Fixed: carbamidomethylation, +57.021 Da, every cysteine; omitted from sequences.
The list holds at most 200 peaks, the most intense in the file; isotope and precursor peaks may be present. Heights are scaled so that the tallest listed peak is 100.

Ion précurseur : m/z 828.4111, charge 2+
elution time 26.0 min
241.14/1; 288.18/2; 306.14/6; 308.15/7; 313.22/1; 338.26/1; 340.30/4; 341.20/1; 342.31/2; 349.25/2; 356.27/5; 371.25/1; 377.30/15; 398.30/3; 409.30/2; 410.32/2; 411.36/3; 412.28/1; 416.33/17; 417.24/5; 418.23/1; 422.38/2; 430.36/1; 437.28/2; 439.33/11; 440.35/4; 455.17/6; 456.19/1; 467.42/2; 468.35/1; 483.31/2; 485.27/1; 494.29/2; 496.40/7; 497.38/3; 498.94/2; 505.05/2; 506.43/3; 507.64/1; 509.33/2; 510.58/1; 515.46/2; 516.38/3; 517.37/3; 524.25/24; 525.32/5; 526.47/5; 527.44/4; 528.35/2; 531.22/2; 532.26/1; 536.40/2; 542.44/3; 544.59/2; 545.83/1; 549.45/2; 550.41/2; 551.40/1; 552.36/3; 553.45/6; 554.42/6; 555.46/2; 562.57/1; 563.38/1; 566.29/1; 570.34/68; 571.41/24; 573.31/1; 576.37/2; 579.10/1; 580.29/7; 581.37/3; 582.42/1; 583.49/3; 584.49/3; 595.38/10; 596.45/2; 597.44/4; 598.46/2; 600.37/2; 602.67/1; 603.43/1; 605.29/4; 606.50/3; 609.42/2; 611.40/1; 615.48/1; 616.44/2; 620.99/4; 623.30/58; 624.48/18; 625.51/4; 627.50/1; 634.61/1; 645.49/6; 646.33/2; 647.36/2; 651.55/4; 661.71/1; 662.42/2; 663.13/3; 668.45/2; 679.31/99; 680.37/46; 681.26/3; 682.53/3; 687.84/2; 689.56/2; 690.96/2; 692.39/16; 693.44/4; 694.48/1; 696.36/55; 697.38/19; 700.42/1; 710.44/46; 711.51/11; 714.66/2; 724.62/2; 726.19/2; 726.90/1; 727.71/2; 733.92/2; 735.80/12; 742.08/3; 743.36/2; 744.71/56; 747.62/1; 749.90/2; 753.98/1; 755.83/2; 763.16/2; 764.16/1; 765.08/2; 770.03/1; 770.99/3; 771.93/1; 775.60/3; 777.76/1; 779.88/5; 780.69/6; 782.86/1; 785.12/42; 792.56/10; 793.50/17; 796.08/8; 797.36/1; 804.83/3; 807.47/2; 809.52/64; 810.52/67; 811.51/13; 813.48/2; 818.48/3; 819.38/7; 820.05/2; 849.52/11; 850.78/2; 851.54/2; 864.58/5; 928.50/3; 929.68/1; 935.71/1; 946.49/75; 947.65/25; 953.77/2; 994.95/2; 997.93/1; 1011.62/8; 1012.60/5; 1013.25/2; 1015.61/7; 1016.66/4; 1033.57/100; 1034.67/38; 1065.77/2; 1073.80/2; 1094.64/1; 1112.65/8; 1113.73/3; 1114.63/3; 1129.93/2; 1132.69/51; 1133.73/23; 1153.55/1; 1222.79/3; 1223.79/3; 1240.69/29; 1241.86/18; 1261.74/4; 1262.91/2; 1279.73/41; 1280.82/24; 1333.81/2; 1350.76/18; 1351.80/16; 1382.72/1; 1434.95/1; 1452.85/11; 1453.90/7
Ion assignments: y4 = 416.33, y6 = 645.49, y7 = 792.56, y8 = 849.52, y9 = 946.49, y10 = 1033.57, y11 = 1132.69, y12 = 1279.73, y13 = 1350.76, y14²⁺ = 744.71, b3 = 306.14, b4 = 377.30, b5 = 524.25, b6 = 623.30, b7 = 710.44, b8 = 807.47, b9 = 864.58, b10 = 1011.62, b11 = 1112.65, b12 = 1240.69, b14 = 1452.85, y4-H2O = 398.30, y9-H2O = 928.50, y10-H2O = 1015.61, y11-H2O = 1114.63, y12-H2O = 1261.74, y13-NH3 = 1333.81, b3-H2O = 288.18, b7-H2O = 692.39, a5 = 496.40, a6 = 595.38, a7 = 682.53, y4 isotope = 417.24, b5 isotope = 525.32, b6 isotope = 624.48, y6 isotope = 646.33, b7 isotope = 711.51, y9-H2O isotope = 929.68, y9 isotope = 947.65, b10 isotope = 1012.60, y10-H2O isotope = 1016.66, y10 isotope = 1034.67, b11 isotope = 1113.73, y11 isotope = 1133.73, b12 isotope = 1241.86, y12-H2O isotope = 1262.91, y12 isotope = 1280.82, y13 isotope = 1351.80, b14 isotope = 1453.90
Peptide call: PAHAFVSPGFTQPDGK
How sure: 0.99
Mods: none
Molecular formula: C76H110N20O22
Theoretical neutral mass: 1654.8104 Da
Matched intensity: 50%
Bond coverage: 12 of 15
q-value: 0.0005
Protein: Dipeptide-binding protein DppE (dppE, P26906)
Position in protein: 339-354
Neutral mass: 1654.808 Da
Order not shown by the fragments: P1-A2, P13-D14, G15-K16

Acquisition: The origin of the sample is Bacillus subtilis subsp. subtilis str. 168. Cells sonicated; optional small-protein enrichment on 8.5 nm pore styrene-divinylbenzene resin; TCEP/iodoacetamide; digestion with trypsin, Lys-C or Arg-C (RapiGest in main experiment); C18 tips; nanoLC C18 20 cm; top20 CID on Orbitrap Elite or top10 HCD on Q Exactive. Experimental condition: strain: 168 trp+; material: cells (intracellular proteins); extract: Lys-C digest; method: LTQ Orbitrap Elite, CID. Proteins were subjected to digestion with trypsin. Dissociation method: CID. The fragment scans are low resolution (about ±0.5 m/z).